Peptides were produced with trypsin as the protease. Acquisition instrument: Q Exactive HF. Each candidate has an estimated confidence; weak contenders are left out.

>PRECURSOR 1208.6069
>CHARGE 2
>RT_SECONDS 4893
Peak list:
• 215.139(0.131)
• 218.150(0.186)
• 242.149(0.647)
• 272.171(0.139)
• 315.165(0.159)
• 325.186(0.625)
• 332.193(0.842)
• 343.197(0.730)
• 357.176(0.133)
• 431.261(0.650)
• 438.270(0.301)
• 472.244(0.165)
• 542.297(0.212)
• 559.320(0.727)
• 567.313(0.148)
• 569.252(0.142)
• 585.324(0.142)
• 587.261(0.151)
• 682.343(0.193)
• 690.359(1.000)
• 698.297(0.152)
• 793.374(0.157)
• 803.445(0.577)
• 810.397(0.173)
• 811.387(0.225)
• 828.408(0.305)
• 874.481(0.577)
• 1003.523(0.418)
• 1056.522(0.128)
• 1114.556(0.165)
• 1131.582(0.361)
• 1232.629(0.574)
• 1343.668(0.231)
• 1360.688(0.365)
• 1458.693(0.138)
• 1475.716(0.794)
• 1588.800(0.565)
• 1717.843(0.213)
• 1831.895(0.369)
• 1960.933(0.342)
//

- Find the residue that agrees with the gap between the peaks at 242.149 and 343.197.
  Gap: 101.048 | Match: threonine (T) | Residue mass: 101.048

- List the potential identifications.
  IQTIENELDQTQEALMQVNAK
Est. probability: 99%

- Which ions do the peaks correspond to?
  int TI	215.139
y2	218.150
b2	242.149
y3-NH3	315.165
b3-H2O	325.186
y3	332.193
b3	343.197
int IEN	357.176
y4	431.261
b4-H2O	438.270
y5-NH3	542.297
y5	559.320
b5-H2O	567.313
b5	585.324
b6-NH3	682.343
y6	690.359
y7	803.445
b7-H2O	810.397
b7-NH3	811.387
b7	828.408
y8	874.481
y9	1003.523
b9	1056.522
y10-NH3	1114.556
y10	1131.582
y11	1232.629
y12-NH3	1343.668
y12	1360.688
y13-NH3	1458.693
y13	1475.716
y14	1588.800
y15	1717.843
y16	1831.895
y17	1960.933